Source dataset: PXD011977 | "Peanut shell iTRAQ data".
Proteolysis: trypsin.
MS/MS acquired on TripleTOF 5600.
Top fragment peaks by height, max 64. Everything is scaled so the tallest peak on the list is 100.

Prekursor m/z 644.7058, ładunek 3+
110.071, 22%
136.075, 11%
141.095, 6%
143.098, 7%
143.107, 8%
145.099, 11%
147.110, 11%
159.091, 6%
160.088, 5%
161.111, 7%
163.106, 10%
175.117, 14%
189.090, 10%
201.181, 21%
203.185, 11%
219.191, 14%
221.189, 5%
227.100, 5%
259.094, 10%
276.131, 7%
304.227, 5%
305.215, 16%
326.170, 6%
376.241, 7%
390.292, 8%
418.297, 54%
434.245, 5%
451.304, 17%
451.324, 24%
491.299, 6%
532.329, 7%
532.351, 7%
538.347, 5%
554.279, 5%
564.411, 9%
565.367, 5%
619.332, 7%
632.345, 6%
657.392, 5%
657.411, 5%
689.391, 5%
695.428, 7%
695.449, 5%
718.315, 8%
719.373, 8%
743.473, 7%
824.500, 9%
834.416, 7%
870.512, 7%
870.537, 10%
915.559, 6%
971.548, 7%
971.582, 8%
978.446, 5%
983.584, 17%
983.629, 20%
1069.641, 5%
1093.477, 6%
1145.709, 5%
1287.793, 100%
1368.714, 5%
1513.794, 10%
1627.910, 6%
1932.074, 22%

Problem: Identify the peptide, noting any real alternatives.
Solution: (+304.21)-LPEVLDHEMLK(+304.21)
Confidence in the match: very high

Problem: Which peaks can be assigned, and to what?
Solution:
immonium H 110.071
cleaved tag 305.215
b1 418.297
y1 451.324
y2 564.411
b8++ 619.332
y3 695.449
b4 743.473
y4 824.500
b6 971.582
b9 1368.714